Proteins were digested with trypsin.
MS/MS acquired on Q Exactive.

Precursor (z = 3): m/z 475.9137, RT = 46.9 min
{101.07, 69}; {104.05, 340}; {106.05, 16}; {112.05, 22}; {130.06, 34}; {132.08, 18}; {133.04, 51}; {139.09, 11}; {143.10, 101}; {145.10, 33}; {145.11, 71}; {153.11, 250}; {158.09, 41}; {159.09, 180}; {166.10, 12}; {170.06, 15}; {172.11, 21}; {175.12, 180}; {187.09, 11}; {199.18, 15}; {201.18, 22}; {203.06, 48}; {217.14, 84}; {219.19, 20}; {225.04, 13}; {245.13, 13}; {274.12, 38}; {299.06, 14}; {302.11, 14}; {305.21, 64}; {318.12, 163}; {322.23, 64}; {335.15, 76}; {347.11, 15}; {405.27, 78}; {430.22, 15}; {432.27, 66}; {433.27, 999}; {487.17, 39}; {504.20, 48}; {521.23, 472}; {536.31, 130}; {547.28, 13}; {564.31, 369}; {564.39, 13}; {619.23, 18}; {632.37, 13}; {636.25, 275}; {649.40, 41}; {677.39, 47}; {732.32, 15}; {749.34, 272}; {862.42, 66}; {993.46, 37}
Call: [iTRAQ8plex]-QMLLDWC[Carbamidomethyl]R
How sure: 99%
Formula: C55[13C]7H100N17[15N]O16S2
Share of listed intensity explained: 80%
Bonds covered: 7 of 7
Stretches of unproven order: none
Peaks accounted for:
101.07,imm Q
104.05,imm M
133.04,imm C(cam)
158.09,y1-NH3
159.09,imm W
175.12,y1
217.14,internal ML-CO
245.13,internal ML
274.12,internal DW-CO
302.11,internal DW
318.12,y2-NH3
335.15,y2
347.11,internal WC[Carbamidomethyl]
405.27,a1
433.27,b1
504.20,y3-NH3
521.23,y3
536.31,a2
547.28,b2-NH3
564.31,b2
619.23,y4-NH3
636.25,y4
649.40,a3
677.39,b3
732.32,y5-NH3
749.34,y5
862.42,y6
993.46,y7